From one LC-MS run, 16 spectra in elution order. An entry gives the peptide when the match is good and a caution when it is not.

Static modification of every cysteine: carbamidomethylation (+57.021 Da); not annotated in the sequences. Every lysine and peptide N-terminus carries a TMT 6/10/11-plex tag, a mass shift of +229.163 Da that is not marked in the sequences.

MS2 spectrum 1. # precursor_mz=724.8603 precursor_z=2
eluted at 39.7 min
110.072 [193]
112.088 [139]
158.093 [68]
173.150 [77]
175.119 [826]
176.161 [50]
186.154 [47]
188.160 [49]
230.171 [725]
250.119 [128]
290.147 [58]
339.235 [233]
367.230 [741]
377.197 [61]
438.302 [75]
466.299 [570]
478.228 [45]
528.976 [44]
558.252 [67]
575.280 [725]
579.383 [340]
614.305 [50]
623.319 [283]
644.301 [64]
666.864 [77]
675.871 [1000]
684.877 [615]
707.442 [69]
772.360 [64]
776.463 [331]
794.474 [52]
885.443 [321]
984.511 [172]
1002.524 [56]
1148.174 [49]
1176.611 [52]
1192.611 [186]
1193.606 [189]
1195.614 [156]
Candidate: HVIQS[Phospho]PSTDR
Conf.: confident
Modified residues: phosphorylation on S5; Elemental formula: C55[13C]4H99N17[15N]O22P; Calculated mass: 1447.7023 Da; Measured neutral mass: 1447.706 Da
Identified fragments:
110.072	H immonium
112.088	R-NH3 immonium
158.093	y1-NH3
175.119	y1
230.171	whole tag
290.147	y2
339.235	a1
367.230	b1
438.302	a2
466.299	b2
478.228	y4
558.252	y5-NH3
575.280	y5
579.383	b3
644.301	y6-H3PO4
675.871	precursor-H3PO4 2+
707.442	b4
772.360	y7-H3PO4
776.463	b5-H3PO4
885.443	y8-H3PO4
984.511	y9-H3PO4

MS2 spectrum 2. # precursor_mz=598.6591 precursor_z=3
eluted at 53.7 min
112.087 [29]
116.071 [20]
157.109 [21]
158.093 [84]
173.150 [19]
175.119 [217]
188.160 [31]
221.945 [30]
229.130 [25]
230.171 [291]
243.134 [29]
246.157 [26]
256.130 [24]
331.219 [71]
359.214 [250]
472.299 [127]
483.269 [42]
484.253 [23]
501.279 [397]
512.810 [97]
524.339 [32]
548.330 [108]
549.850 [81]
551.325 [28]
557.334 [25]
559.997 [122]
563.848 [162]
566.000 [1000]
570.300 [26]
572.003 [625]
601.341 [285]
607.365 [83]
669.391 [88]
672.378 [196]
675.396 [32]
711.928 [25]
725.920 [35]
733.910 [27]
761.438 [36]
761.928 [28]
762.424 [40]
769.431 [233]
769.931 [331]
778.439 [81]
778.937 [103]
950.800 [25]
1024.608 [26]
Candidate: EIEAPKS[Phospho]PGTAR
Conf.: confident
Modified residues: phosphorylation on S7; Elemental formula: C69[13C]8H131N18[15N]2O26P; Calculated mass: 1792.9490 Da; Measured neutral mass: 1792.955 Da
Identified fragments:
112.087	R-NH3 immonium
157.109	y1-H2O
158.093	y1-NH3
175.119	y1
229.130	y2-NH3
230.171	whole tag
243.134	internal IE
246.157	y2
256.130	internal PGT
331.219	a1
359.214	b1
472.299	b2
483.269	y5-H2O
484.253	y5-NH3
501.279	y5
512.810	y8-H3PO4 2+
548.330	y9-H3PO4 2+
563.848	b6 2+
566.000	precursor-H3PO4 3+
570.300	y6-H3PO4
601.341	b3
669.391	y11-H3PO4 2+
672.378	b4
675.396	b9-H3PO4 2+
725.920	b10-H3PO4 2+
761.438	b11-H3PO4 2+
769.431	b5
1024.608	y8-H3PO4

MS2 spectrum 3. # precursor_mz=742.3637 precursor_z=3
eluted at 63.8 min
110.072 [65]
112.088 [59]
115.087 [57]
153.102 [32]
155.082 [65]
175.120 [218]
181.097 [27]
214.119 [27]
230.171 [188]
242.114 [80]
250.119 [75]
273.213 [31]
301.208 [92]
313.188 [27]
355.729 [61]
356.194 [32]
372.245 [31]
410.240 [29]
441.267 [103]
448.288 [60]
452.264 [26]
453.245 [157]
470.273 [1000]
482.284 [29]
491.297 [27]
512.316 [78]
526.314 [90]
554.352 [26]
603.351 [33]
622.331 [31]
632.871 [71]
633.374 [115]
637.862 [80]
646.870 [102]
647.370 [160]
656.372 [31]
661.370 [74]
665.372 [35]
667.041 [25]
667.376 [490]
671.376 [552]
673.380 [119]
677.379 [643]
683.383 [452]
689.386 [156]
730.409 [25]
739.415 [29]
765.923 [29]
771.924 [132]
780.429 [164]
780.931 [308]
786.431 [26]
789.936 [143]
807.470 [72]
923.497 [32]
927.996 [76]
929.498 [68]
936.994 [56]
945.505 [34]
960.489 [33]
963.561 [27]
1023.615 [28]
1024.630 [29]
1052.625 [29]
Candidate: AAS[Phospho]LRGGVGAPGSPST[Phospho]PPTR
Conf.: leaning
Other possibilities: AAS[Phospho]LRGGVGAPGSPS[Phospho]TPPTR (doubtful)
The doubt is over which residue is modified.
Measured neutral mass: 2224.069 Da
Identified fragments for the leading candidate:
112.088	R-NH3 immonium
175.120	y1
214.119	internal GGV
230.171	whole tag
242.114	internal PGS
273.213	a1
301.208	b1
355.729	b5-H3PO4 2+
356.194	y3-NH3
372.245	b2
441.267	b3-H3PO4
452.264	y4-H2O
453.245	y4-NH3
470.273	y4
526.314	b10-H3PO4 2+
554.352	b4-H3PO4
603.351	b12-H3PO4 2+
646.870	b13-H3PO4 2+
647.370	b13-H3PO4 2+ 13C

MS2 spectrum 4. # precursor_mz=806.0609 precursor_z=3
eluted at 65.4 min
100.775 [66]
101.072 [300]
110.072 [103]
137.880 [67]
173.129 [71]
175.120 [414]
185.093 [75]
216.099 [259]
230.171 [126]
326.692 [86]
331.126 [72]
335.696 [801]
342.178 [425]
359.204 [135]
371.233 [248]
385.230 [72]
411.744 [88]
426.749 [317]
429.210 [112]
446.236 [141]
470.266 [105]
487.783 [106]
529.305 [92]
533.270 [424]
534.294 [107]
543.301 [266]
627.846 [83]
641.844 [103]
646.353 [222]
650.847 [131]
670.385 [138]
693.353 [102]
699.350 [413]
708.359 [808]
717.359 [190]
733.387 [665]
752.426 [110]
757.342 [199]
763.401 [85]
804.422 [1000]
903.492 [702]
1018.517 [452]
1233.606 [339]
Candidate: RQSS[Phospho]VTSQSQDVASLSSPSR
Conf.: leaning
Other possibilities: RQS[Phospho]SVTSQSQDVASLSSPSR (doubtful)
The doubt is over which residue is modified.
Measured neutral mass: 2415.161 Da
Identified fragments for the leading candidate:
101.072	Q immonium
175.120	y1
185.093	internal SP
216.099	internal QS
230.171	whole tag
331.126	internal SQD
335.696	b4-H3PO4 2+
342.178	y3-NH3
359.204	y3
385.230	b5-H3PO4 2+
429.210	y4-NH3
446.236	y4
533.270	y5
543.301	b8-H3PO4 2+
646.353	y6
650.847	b10-H3PO4 2+
670.385	b4-H3PO4
708.359	b11-H3PO4 2+
733.387	y7
757.342	b11 2+
804.422	y8
903.492	y9
1018.517	y10
1233.606	y12

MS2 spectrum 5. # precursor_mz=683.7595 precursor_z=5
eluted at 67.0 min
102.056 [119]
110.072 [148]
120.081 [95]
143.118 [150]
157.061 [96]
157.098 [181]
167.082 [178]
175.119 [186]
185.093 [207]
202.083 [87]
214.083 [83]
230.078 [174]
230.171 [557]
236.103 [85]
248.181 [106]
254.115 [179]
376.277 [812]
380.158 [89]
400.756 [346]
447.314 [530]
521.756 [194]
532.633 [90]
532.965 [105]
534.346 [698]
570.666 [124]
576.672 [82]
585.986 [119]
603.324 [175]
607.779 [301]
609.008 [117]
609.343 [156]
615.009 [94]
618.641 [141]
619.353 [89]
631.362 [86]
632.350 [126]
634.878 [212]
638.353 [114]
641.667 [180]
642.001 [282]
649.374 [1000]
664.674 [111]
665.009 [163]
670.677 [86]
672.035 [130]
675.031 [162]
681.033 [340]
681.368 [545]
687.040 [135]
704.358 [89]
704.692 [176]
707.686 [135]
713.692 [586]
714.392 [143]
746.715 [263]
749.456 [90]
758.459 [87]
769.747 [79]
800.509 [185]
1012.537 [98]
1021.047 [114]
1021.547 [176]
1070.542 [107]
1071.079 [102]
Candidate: GKSS[Phospho]PKENPDDSEVPSSSGIDSAK
Conf.: tentative
Other possibilities: GKS[Phospho]SPKENPDDSEVPSSSGIDSAK (doubtful)
The doubt is over which residue is modified.
Measured neutral mass: 3413.761 Da
Identified fragments for the leading candidate:
102.056	E immonium
157.098	internal PS-CO
167.082	internal PS-H2O
185.093	internal PS
230.171	whole tag
376.277	y1
400.756	b4-H3PO4 2+
447.314	y2
532.633	b8 3+
532.965	b8 3+ 13C
534.346	y3
603.324	b10 3+
631.362	y4-H2O
632.350	y4-NH3
641.667	b11 3+
642.001	b11 3+ 13C
649.374	y4
670.677	b12 3+
713.692	b13 3+
746.715	b14 3+
749.456	b8-H3PO4 2+
800.509	b4-H3PO4
1021.047	b13-H3PO4 2+
1021.547	b13-H3PO4 2+ 13C

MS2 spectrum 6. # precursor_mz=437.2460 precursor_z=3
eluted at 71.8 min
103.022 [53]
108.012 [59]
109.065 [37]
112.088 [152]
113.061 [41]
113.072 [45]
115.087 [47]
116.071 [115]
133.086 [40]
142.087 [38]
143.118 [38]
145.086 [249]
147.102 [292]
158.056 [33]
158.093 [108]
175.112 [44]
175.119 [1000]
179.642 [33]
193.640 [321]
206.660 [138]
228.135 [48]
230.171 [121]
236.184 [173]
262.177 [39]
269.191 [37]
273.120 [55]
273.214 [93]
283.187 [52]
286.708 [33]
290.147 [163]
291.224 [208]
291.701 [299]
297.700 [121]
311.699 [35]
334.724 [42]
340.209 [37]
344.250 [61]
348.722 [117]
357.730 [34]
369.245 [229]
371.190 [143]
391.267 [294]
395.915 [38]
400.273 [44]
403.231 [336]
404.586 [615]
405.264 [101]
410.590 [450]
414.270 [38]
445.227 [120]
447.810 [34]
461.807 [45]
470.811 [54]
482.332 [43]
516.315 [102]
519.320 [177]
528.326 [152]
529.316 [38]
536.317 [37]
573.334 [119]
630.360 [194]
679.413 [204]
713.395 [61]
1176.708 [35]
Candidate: RLT[Phospho]GGLLDR
Conf.: confident
Modified residues: phosphorylation on T3; Elemental formula: C50[13C]4H98N16[15N]O18P; Calculated mass: 1308.7118 Da; Measured neutral mass: 1308.716 Da
Identified fragments:
112.088	R-NH3 immonium
158.093	y1-NH3
175.119	y1
193.640	b1 2+
228.135	internal GGL
230.171	whole tag
273.120	y2-NH3
290.147	y2
291.701	b3-H3PO4 2+
348.722	b5-H3PO4 2+
403.231	y3
404.586	precursor-H3PO4 3+
405.264	b6-H3PO4 2+
461.807	b7-H3PO4 2+
482.332	b2-NH3
516.315	y4
519.320	b8-H3PO4 2+
573.334	y5
630.360	y6
713.395	y7-H3PO4

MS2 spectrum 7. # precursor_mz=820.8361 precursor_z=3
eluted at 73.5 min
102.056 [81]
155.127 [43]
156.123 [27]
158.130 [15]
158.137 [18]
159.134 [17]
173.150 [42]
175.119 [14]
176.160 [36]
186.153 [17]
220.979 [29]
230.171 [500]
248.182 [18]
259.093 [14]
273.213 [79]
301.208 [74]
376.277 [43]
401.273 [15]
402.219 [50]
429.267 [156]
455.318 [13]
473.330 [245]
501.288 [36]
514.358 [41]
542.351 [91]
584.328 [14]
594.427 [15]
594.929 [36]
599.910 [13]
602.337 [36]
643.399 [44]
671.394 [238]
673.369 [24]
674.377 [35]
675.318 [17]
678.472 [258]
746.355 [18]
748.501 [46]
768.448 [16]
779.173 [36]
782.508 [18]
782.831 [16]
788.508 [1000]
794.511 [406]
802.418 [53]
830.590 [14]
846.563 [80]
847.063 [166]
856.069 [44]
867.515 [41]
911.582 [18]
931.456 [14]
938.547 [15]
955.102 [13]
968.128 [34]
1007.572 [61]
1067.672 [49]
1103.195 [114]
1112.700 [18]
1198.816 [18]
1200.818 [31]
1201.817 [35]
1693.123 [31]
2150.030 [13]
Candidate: AQLEPVAS[Phospho]PAKKPK
Conf.: confident
Modified residues: phosphorylation on S8; Elemental formula: C98[13C]16H195N22[15N]4O30P; Calculated mass: 2459.4688 Da; Measured neutral mass: 2459.486 Da
Identified fragments:
102.056	E immonium
230.171	whole tag
273.213	a1
301.208	b1
376.277	y1
401.273	a2
429.267	b2
455.318	y2-H2O
473.330	y2
514.358	a3
542.351	b3
594.427	y4 2+
643.399	a4
671.394	b4
678.472	y6 2+
748.501	y8-H3PO4 2+
768.448	b5
830.590	y3
846.563	y10-H3PO4 2+
867.515	b6
938.547	b7
1007.572	b8-H3PO4

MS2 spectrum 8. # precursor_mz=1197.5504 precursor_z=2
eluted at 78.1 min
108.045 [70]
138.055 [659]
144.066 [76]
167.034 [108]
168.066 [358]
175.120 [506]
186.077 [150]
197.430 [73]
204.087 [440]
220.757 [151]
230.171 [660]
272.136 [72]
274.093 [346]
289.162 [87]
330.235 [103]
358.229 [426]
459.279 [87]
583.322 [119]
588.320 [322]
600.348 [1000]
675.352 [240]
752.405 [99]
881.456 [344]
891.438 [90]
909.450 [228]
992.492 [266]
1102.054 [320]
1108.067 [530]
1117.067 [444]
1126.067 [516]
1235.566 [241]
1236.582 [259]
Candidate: QTESSFM[Oxidation]AGDINST[Phospho]PTLNR
Conf.: leaning
Other possibilities: QTESSFM[Oxidation]AGDINS[Phospho]TPTLNR (doubtful)
The doubt is over which residue is modified.
Measured neutral mass: 2393.086 Da
Identified fragments for the leading candidate:
175.120	y1
230.171	whole tag
272.136	y2-NH3
289.162	y2
330.235	a1
358.229	b1
459.279	b2
583.322	y5-NH3
588.320	b3
600.348	y5
675.352	b4
881.456	a6
891.438	b6-H2O
909.450	b6
992.492	b7-CH4SO

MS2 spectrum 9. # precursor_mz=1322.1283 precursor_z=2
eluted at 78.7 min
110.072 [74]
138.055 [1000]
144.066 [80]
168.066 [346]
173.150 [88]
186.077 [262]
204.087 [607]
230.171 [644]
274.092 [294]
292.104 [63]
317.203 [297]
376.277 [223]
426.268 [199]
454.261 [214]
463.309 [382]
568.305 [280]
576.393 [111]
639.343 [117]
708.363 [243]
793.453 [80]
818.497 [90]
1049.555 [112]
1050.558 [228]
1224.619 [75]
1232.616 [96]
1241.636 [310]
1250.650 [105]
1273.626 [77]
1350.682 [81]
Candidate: SHNAS[Phospho]IIDM[Oxidation]GEESENQLSK
Conf.: fairly confident
Other possibilities: SHNASIIDM[Oxidation]GEES[Phospho]ENQLSK (doubtful)
The doubt is over which residue is modified.
Modified residues: phosphorylation on S5 and oxidation on M9; Elemental formula: C100[13C]8H178N27[15N]2O43PS; Calculated mass: 2642.2301 Da; Measured neutral mass: 2642.242 Da
Identified fragments for the leading candidate:
110.072	H immonium
230.171	whole tag
317.203	b1
376.277	y1
426.268	a2
454.261	b2
463.309	y2
568.305	b3
576.393	y3
639.343	b4
708.363	b5-H3PO4
818.497	y5
1049.555	b8-H3PO4

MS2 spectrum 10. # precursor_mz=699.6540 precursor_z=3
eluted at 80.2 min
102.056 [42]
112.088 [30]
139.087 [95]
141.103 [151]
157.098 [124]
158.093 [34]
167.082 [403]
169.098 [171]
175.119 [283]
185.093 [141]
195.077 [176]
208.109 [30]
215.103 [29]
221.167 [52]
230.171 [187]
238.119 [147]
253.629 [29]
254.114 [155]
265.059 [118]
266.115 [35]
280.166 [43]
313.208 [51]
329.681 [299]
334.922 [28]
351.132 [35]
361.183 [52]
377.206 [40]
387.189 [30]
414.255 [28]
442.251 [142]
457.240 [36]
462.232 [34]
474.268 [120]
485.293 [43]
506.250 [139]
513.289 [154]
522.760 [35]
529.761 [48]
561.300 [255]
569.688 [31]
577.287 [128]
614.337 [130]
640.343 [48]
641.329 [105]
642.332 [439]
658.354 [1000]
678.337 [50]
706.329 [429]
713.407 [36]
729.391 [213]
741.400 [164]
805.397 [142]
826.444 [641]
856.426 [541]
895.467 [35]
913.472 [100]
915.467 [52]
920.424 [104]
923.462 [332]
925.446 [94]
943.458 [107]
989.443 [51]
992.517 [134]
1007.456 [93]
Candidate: M[Oxidation]EAEVDSPS[Phospho]PAPSLGER
Conf.: leaning
Other possibilities: M[Oxidation]EAEVDS[Phospho]PSPAPSLGER (doubtful)
The doubt is over which residue is modified.
Measured neutral mass: 2095.940 Da
Identified fragments for the leading candidate:
102.056	E immonium
112.088	R-NH3 immonium
141.103	internal PA-CO
157.098	internal SP-CO
158.093	y1-NH3
167.082	internal SP-H2O
169.098	internal PA
175.119	y1
185.093	internal SP
215.103	internal VD
230.171	whole tag
265.059	internal PS[Phospho]
329.681	y6 2+
361.183	y3
377.206	b1
387.189	internal SLGE
442.251	b2-CH4SO
457.240	y4-NH3
474.268	y4
506.250	b2
513.289	b3-CH4SO
561.300	y5
577.287	b3
640.343	y6-H2O
641.329	y6-NH3
642.332	b4-CH4SO
658.354	y6
678.337	a4
706.329	b4
729.391	y7
741.400	b5-CH4SO
805.397	b5
826.444	y8
856.426	b6-CH4SO
895.467	y9-H3PO4
920.424	b6
943.458	b7-CH4SO
989.443	b7-H2O
992.517	y10-H3PO4
1007.456	b7

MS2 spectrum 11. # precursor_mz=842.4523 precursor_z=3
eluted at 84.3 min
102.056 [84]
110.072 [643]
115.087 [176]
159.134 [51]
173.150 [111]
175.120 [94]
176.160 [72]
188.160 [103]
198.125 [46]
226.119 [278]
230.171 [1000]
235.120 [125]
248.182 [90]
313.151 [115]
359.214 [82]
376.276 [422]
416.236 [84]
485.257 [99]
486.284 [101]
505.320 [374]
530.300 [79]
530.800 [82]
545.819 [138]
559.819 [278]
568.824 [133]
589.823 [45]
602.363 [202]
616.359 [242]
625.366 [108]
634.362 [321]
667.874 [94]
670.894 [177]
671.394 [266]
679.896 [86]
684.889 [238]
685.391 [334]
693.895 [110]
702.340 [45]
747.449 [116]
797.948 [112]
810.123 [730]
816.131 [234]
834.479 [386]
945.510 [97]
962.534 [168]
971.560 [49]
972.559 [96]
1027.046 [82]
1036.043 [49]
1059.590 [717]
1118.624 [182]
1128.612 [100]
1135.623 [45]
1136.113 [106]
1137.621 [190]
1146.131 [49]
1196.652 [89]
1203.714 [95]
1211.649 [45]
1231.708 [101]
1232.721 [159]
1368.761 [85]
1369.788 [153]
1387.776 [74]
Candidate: EGS[Phospho]KEFIHPQSIEEK
Conf.: confident
Modified residues: phosphorylation on S3; Elemental formula: C101[13C]12H181N23[15N]3O36P; Calculated mass: 2524.3183 Da; Measured neutral mass: 2524.335 Da
Identified fragments:
102.056	E immonium
110.072	H immonium
198.125	internal PQ-CO
226.119	internal PQ
230.171	whole tag
235.120	internal HP
313.151	internal PQS
359.214	b1
376.276	y1
416.236	b2
485.257	b3-H3PO4
486.284	b5-H3PO4 2+
505.320	y2
530.300	y7 2+
530.800	y7 2+ 13C
559.819	b6-H3PO4 2+
589.823	y8-H2O 2+
634.362	y3
684.889	b8-H3PO4 2+
685.391	b8-H3PO4 2+ 13C
747.449	y4
834.479	y5
945.510	y6-NH3
962.534	y6
971.560	b5-H3PO4
1059.590	y7
1118.624	b6-H3PO4
1196.652	y8
1231.708	b7-H3PO4
1368.761	b8-H3PO4

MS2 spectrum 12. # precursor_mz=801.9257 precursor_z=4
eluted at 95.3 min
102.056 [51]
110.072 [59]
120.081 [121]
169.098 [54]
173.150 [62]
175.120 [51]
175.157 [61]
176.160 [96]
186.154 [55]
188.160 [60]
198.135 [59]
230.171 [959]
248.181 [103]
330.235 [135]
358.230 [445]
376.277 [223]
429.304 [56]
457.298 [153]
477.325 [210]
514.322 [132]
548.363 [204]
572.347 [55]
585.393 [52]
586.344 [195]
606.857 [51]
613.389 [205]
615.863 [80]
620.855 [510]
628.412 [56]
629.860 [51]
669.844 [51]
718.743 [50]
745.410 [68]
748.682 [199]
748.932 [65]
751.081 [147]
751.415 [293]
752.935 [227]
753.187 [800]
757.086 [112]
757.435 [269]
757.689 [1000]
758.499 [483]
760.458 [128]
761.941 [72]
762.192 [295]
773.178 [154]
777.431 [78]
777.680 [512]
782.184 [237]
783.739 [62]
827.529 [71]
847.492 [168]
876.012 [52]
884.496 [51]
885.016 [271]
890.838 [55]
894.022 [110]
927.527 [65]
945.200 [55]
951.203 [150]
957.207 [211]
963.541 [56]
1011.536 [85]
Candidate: QVGVFSPARS[Phospho]PGTEEAKS[Phospho]PLATK
Conf.: confident
Modified residues: phosphorylation on S10 and phosphorylation on S18; Elemental formula: C127[13C]12H231N32[15N]3O46P2; Calculated mass: 3203.6601 Da; Measured neutral mass: 3203.674 Da
Identified fragments:
102.056	E immonium
120.081	F immonium
230.171	whole tag
330.235	a1
358.230	b1
376.277	y1
429.304	a2
457.298	b2
477.325	y2
514.322	b3
548.363	y3
585.393	a4
586.344	b9 2+
613.389	b4
620.855	b10-H3PO4 2+
628.412	y8-H3PO4 2+
669.844	b10 2+
758.499	y5
760.458	b5
777.431	precursor-H3PO4 4+
827.529	y6-H3PO4
847.492	b6
885.016	y13-H3PO4 2+

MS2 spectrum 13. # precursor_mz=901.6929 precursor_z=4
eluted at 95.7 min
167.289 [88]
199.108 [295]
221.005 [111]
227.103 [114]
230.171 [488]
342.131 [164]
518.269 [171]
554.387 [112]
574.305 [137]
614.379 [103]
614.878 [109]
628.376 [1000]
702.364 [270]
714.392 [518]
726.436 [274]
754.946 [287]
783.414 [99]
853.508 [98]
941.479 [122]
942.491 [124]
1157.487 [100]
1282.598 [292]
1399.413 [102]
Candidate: QSEQPVKPVGPVM[Oxidation]DDAAPEDSAS[Phospho]PVSQQR
Conf.: fairly confident
Modified residues: oxidation on M13 and phosphorylation on S23; Elemental formula: C143[13C]8H246N39[15N]2O56PS; Calculated mass: 3602.7330 Da; Measured neutral mass: 3602.742 Da
Identified fragments:
199.108	internal PE-CO
227.103	internal PE
230.171	whole tag
342.131	internal PED
518.269	y4
554.387	internal PVK
574.305	b3
628.376	b7 2+
702.364	b4
714.392	y6
726.436	b9 2+
754.946	b10 2+
783.414	y7-H3PO4
941.479	y9-H3PO4
1282.598	y12-H3PO4

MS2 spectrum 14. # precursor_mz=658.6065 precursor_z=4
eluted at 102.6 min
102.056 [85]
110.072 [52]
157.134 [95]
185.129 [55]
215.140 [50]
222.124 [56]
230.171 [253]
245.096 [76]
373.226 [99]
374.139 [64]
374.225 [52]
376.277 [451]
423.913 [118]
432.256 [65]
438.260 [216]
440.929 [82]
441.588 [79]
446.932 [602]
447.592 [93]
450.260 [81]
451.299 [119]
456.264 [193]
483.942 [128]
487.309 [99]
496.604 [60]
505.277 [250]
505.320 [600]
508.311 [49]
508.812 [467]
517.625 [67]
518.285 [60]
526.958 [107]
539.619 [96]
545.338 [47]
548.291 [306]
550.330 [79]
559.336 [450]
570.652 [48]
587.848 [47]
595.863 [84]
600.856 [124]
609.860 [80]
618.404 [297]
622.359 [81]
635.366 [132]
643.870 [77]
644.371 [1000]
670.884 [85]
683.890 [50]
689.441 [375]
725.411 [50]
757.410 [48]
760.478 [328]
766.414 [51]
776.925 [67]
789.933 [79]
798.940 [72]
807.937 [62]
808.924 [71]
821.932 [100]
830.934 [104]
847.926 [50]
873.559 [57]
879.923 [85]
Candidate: GSLGKDTTS[Phospho]PM[Oxidation]ELAALEK
Conf.: tentative
Other possibilities: GSLGKDT[Phospho]TSPM[Oxidation]ELAALEK (doubtful); GSLGKDTT[Phospho]SPM[Oxidation]ELAALEK (doubtful)
The doubt is over which residue is modified.
Measured neutral mass: 2630.397 Da
Identified fragments for the leading candidate:
102.056	E immonium
157.134	internal LA-CO
185.129	internal LA
230.171	whole tag
245.096	internal PM[Oxidation]
374.139	internal PM[Oxidation]E
374.225	b2
376.277	y1
451.299	b5 2+
487.309	b3
505.320	y2
508.812	b6 2+
550.330	b7-H2O 2+
559.336	b7 2+
600.856	b8-H2O 2+
609.860	b8 2+
618.404	y3
644.371	b9-H3PO4 2+
689.441	y4
760.478	y5
766.414	b11-H3PO4 2+
830.934	b12-H3PO4 2+
873.559	y6
879.923	b12 2+

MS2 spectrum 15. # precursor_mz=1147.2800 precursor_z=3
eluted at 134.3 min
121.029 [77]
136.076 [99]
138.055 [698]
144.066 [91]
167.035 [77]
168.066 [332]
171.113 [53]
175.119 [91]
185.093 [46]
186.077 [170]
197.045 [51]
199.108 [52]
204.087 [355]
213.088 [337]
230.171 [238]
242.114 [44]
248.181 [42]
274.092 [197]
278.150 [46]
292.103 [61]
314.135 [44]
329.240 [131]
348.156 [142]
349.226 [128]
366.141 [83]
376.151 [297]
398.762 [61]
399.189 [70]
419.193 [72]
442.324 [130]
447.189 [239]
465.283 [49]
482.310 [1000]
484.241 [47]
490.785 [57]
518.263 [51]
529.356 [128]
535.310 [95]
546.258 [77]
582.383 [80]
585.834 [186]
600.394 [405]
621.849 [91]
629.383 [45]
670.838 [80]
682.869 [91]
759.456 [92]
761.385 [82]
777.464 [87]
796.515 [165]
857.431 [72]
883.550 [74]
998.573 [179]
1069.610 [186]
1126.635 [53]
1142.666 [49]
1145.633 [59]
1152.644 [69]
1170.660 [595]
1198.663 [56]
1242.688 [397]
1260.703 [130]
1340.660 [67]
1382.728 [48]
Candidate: VISAPVSDATPDYAVVTALPPTSTPPT[Phospho]PPLR
Conf.: tentative
Other possibilities: VISAPVSDATPDYAVVTALPPTST[Phospho]PPTPPLR (doubtful); VISAPVSDATPDYAVVTALPPTS[Phospho]TPPTPPLR (doubtful); VISAPVSDATPDYAVVTALPPT[Phospho]STPPTPPLR (doubtful)
The doubt is over which residue is modified.
Measured neutral mass: 3438.818 Da
Identified fragments for the leading candidate:
136.076	Y immonium
171.113	internal AV
175.119	y1
185.093	internal PD-CO
199.108	internal TP
213.088	internal PD
230.171	whole tag
314.135	internal TPD
329.240	b1
376.151	internal PDY
399.189	internal PVSD
442.324	b2
447.189	internal PDYA
465.283	y4-NH3
482.310	y4
484.241	internal PPTST
529.356	b3
546.258	internal PDYAV
582.383	b4-H2O
600.394	b4
621.849	y12-H3PO4 2+
670.838	y12 2+
759.456	y7-H3PO4
796.515	b6
857.431	y7
883.550	b7
998.573	b8
1069.610	b9
1142.666	a10
1145.633	y11-H3PO4
1152.644	b10-H2O
1170.660	b10
1242.688	y12-H3PO4
1340.660	y12
1382.728	b12

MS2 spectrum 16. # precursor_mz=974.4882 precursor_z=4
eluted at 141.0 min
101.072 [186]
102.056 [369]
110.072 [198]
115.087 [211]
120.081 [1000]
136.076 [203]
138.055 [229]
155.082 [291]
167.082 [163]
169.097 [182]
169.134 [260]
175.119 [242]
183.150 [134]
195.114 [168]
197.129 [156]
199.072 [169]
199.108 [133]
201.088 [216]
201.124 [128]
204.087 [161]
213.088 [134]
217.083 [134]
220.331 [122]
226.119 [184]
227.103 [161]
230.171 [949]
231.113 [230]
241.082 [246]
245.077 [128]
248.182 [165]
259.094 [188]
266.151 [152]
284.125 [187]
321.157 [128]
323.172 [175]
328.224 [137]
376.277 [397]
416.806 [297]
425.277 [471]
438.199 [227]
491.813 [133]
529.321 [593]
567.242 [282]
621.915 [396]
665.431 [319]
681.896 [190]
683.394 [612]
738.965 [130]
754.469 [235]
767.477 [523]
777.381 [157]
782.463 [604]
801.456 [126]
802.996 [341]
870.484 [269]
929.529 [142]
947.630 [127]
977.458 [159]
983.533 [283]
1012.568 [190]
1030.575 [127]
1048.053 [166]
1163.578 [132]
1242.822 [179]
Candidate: GLEPGVFTLAEEDDEPEGPPGS[Phospho]PGPEPQTVLLRR
Conf.: fairly confident
Modified residues: phosphorylation on S22; Elemental formula: C165[13C]4H266N42[15N]O60P; Calculated mass: 3893.8927 Da; Measured neutral mass: 3893.924 Da
Identified fragments:
101.072	Q immonium
102.056	E immonium
120.081	F immonium
175.119	y1
230.171	whole tag
284.125	internal EPG
491.813	y8 2+
529.321	b3
681.896	y12 2+
683.394	b5
754.469	a6
782.463	b6
870.484	y17-H3PO4 2+
929.529	b7
983.533	y19-H3PO4 2+
1012.568	b8-H2O
1030.575	b8
1048.053	y20-H3PO4 2+

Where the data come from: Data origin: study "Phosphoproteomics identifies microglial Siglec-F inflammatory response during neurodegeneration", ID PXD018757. Sample: Mus musculus. Urea lysis, trypsin digestion, TMT 6/10-plex labelling, pTyr IP plus IMAC, pSer/pThr motif IP, high-pH fractionation, Fe-NTA; nanoLC-MS/MS on Q Exactive Plus/HF-X Orbitrap, HCD. The sample: method: TMT labelled, phosphopeptide enrichment, LC-MS/MS. Protease: trypsin. Precursors were fragmented using HCD.